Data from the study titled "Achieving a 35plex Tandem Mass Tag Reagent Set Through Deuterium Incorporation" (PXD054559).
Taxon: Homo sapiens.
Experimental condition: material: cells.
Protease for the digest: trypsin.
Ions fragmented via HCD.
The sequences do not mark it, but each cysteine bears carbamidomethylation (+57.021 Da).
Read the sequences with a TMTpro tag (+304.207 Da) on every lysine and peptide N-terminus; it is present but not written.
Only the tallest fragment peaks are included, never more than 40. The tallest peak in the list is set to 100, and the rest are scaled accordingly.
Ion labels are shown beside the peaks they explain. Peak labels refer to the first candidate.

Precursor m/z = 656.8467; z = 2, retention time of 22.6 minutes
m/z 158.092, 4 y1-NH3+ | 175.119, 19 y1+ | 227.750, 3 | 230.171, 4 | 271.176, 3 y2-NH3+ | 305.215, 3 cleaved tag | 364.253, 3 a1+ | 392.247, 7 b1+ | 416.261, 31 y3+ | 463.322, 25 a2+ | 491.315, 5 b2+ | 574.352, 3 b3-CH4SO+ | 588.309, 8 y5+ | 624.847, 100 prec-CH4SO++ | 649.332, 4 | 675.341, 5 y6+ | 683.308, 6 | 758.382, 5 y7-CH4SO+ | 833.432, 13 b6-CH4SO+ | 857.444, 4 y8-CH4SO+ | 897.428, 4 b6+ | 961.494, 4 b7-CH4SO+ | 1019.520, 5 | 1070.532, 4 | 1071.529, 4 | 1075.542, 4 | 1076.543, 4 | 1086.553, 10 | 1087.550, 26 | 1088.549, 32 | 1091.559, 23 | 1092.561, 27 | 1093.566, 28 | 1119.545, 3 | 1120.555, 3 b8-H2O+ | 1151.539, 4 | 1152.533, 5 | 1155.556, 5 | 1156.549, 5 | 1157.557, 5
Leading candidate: SVM(+15.99)SGDQLR
Confidence in the match: high
Monoisotopic mass: 1311.6777 Da
Error: +0.8 ppm
Backbone bonds with an ion: 6 of 8
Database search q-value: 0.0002
Protein match: GTPase-activating protein and VPS9 domain-containing protein 1 (GAPVD1, Q14C86)
Location: 423-431
Neutral mass: 1311.679 Da
Residues the ladder does not order: G5-D6, Q7-L8